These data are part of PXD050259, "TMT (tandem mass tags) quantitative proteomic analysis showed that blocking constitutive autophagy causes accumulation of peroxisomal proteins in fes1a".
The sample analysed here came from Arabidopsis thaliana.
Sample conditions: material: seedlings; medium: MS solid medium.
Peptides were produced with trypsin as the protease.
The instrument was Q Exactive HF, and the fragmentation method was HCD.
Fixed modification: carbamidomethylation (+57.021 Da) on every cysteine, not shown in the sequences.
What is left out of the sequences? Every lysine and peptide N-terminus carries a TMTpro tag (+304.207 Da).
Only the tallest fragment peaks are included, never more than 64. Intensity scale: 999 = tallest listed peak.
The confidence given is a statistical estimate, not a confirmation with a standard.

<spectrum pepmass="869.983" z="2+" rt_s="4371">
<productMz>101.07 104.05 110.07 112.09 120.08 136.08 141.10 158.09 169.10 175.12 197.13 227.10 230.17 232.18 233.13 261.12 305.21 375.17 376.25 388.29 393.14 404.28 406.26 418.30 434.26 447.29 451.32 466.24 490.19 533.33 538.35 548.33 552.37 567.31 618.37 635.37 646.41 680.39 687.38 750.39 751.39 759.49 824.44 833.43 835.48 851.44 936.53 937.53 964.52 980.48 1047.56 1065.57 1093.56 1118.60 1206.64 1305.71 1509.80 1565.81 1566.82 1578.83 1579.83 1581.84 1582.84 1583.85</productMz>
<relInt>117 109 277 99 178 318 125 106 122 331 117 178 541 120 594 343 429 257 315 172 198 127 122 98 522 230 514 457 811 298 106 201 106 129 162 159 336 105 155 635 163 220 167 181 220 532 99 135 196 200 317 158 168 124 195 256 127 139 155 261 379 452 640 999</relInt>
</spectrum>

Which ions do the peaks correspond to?
y1+ +R = 175.12, y4+ +FGS = 466.24, y9+ = 980.48, y10+ +L = 1093.56, y11+ +L = 1206.64, y12+ +V = 1305.71, b1+ +E = 434.26, b2+ +V = 533.33, b3+ +L = 646.41, b4+ +L = 759.49, y1-NH3+ = 158.09, a1+ = 406.26, imm(Q) = 101.07, imm(R-NH3) = 112.09, imm(F) = 120.08, whole tag = 305.21

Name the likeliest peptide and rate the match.
EVLLTQGVEFGSR
Confidence: almost certain